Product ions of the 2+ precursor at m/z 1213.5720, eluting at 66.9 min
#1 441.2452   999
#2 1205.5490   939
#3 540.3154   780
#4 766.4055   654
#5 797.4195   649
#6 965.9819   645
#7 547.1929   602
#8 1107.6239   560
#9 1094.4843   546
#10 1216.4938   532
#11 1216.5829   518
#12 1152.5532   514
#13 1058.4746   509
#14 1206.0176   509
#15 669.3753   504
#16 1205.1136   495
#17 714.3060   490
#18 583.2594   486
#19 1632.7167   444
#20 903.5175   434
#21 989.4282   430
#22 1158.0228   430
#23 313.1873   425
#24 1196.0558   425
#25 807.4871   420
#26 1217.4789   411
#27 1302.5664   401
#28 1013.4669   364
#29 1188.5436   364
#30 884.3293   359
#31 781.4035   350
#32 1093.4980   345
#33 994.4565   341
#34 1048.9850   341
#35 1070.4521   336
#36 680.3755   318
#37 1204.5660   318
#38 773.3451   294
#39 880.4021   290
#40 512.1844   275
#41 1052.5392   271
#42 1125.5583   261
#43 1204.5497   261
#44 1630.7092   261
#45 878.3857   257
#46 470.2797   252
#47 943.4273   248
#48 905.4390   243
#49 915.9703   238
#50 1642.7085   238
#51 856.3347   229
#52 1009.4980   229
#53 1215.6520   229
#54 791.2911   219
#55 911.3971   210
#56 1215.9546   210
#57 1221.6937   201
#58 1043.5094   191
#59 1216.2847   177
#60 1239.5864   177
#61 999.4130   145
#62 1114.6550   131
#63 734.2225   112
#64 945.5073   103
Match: LQAQVQEFDENDGWSLNTFGK
Match confidence: highly likely
Elemental formula: C107H156N28O37
Theoretical neutral mass: 2425.1186 Da
Mass error: +4.5 ppm
Intensity explained: 19%
Backbone bonds with an ion: 7 of 20
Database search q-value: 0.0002
Protein match: Telomerase protein component 1 (TEP1, Q99973)
Position in protein: 747-767
Protein's organism: Homo sapiens
What each peak is:
#1 441.2452   999 = b4
#2 1205.5490   939 = unassigned
#3 540.3154   780 = b5
#4 766.4055   654 = y7
#5 797.4195   649 = b7
#6 965.9819   645 = unassigned
#7 547.1929   602 = unassigned
#8 1107.6239   560 = unassigned
#9 1094.4843   546 = unassigned
#10 1216.4938   532 = unassigned
#11 1216.5829   518 = unassigned
#12 1152.5532   514 = unassigned
#13 1058.4746   509 = unassigned
#14 1206.0176   509 = unassigned
#15 669.3753   504 = unassigned
#16 1205.1136   495 = unassigned
#17 714.3060   490 = unassigned
#18 583.2594   486 = unassigned
#19 1632.7167   444 = unassigned
#20 903.5175   434 = unassigned
#21 989.4282   430 = unassigned
#22 1158.0228   430 = unassigned
#23 313.1873   425 = b3
#24 1196.0558   425 = unassigned
#25 807.4871   420 = unassigned
#26 1217.4789   411 = unassigned
#27 1302.5664   401 = unassigned
#28 1013.4669   364 = unassigned
#29 1188.5436   364 = b10
#30 884.3293   359 = unassigned
#31 781.4035   350 = unassigned
#32 1093.4980   345 = unassigned
#33 994.4565   341 = unassigned
#34 1048.9850   341 = unassigned
#35 1070.4521   336 = unassigned
#36 680.3755   318 = unassigned
#37 1204.5660   318 = p-H2O++
#38 773.3451   294 = unassigned
#39 880.4021   290 = unassigned
#40 512.1844   275 = unassigned
#41 1052.5392   271 = unassigned
#42 1125.5583   261 = unassigned
#43 1204.5497   261 = unassigned
#44 1630.7092   261 = unassigned
#45 878.3857   257 = unassigned
#46 470.2797   252 = unassigned
#47 943.4273   248 = unassigned
#48 905.4390   243 = unassigned
#49 915.9703   238 = unassigned
#50 1642.7085   238 = b14-H2O
#51 856.3347   229 = unassigned
#52 1009.4980   229 = y9
#53 1215.6520   229 = unassigned
#54 791.2911   219 = unassigned
#55 911.3971   210 = unassigned
#56 1215.9546   210 = unassigned
#57 1221.6937   201 = unassigned
#58 1043.5094   191 = unassigned
#59 1216.2847   177 = unassigned
#60 1239.5864   177 = unassigned
#61 999.4130   145 = unassigned
#62 1114.6550   131 = unassigned
#63 734.2225   112 = unassigned
#64 945.5073   103 = unassigned

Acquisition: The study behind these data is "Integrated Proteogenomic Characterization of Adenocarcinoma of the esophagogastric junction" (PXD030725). Sample from Homo sapiens. The sample: material: esophagogastric junction tissue. Digestion protease: trypsin. Spectra were acquired on autoflex.